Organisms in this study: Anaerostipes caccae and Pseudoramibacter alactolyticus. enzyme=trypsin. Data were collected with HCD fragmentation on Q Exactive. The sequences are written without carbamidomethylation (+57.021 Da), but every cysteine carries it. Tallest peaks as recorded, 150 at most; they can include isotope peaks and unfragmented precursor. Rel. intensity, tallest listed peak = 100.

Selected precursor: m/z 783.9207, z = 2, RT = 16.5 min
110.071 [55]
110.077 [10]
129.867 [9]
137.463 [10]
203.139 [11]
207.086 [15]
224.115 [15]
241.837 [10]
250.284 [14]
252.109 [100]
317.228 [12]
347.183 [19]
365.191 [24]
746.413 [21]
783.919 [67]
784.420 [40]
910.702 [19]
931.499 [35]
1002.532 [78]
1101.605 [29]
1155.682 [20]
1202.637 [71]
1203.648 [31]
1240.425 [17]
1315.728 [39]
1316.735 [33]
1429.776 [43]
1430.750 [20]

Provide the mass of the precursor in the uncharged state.
Result 1565.827 Da; calc: (m/z − 1.00728) × 2.

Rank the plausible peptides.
{"HNITVAGQGVTADRK": 0.99}

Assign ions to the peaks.
b2 252.109 | y10 1002.532 | y12 1202.637 | p^2+ 783.919 | Imm-H 110.071 | y14 1429.776 | p^2+ isotope 784.420 | y13 1315.728 | y9 931.499 | y13 isotope 1316.735 | y12 isotope 1203.648 | y11 1101.605 | b3 365.191 | y7 746.413 | b7^2+ 347.183 | a2 224.115